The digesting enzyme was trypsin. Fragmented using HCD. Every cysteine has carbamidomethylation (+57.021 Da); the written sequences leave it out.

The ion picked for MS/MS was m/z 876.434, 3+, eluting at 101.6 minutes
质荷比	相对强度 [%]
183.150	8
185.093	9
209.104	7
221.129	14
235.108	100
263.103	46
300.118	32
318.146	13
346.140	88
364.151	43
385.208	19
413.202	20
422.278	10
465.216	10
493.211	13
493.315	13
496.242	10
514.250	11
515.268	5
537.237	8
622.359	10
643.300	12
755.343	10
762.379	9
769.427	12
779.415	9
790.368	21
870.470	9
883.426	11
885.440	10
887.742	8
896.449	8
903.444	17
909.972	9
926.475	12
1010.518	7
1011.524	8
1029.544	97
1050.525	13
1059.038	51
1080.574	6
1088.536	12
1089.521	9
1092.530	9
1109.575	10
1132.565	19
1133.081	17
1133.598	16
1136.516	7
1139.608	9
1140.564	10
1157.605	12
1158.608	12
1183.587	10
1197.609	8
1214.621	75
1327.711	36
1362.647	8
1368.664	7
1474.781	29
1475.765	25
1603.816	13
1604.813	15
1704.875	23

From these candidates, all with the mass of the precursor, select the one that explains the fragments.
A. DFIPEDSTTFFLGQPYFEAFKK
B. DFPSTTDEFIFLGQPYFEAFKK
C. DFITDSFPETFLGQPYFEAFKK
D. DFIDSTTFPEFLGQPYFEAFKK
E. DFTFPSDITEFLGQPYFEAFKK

DFTFPSDITEFLGQPYFEAFKK, labeled E. The b and y ions that match come to 12 for A, 12 for B, 13 for C, 13 for D and 17 for E.

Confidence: good, 90%
Fragment assignments:
ion	m/z
y3	422.28
y4	493.32
y5	622.36
y6	769.43
y8	1029.54
y8++	515.27
y9	1157.61
y10	1214.62
y11	1327.71
y12	1474.78
y13	1603.82
y14	1704.88
y17++	1010.52
y18++	1059.04
y19++	1132.57
b2	263.10
b3	364.15
y8-H2O	1011.52
y9-H2O	1139.61
y9-NH3	1140.56
y10-NH3	1197.61
y18-NH3++	1050.53
b3-H2O	346.14
b4-H2O	493.21
a2	235.11
int(PS)	185.09
int(PSD)	300.12
int(PSDI)	413.20
int(PSDIT)	514.25
int(PYFE)	537.24
int(PSDITE)	643.30
int(PYFEAF)	755.34
y9 isotope	1158.61
y13 isotope	1604.81